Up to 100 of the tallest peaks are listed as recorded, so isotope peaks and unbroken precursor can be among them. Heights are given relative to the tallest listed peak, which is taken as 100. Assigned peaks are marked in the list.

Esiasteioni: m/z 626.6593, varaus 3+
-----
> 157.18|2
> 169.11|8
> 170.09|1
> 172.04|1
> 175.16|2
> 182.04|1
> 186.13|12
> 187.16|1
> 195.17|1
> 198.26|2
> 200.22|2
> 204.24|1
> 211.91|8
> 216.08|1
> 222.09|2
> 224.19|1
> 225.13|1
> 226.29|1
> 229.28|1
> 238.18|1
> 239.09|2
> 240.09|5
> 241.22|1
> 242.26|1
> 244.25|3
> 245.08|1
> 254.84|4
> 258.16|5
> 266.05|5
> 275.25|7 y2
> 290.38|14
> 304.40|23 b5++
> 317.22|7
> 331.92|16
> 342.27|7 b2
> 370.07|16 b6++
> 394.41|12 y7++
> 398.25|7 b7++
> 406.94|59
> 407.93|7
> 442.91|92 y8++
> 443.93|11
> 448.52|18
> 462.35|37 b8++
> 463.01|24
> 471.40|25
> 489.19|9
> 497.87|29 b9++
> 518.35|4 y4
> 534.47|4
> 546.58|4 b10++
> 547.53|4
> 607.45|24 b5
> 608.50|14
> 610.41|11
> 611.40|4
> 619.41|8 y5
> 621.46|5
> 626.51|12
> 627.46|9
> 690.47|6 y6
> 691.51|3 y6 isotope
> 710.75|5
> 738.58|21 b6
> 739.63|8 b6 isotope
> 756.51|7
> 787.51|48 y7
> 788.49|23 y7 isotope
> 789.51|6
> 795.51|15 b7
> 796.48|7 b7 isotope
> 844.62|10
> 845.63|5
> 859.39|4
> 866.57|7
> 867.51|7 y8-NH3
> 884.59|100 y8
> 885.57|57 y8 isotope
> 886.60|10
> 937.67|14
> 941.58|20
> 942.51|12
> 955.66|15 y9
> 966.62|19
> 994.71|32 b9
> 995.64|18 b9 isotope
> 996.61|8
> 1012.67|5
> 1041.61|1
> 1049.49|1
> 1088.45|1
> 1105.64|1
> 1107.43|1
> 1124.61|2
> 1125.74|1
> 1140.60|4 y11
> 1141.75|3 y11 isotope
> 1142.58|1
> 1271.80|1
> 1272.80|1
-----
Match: RK(+57.02)PPAMGQAPPATNEQK
Posterior probability: 75%
Lower-ranked matches: none in contention
Measured neutral mass: 1876.956 Da

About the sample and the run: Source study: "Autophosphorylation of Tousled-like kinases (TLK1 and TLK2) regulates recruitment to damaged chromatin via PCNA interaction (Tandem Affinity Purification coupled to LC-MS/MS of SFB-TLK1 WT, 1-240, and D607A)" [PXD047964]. Sample origin: Homo sapiens. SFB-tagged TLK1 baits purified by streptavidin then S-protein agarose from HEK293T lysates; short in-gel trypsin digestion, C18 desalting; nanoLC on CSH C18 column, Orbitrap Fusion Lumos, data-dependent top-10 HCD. Proteolytic enzyme: trypsin. Source instrument: Orbitrap Fusion Lumos. Fragment masses are of low resolution, good to about 0.5 m/z.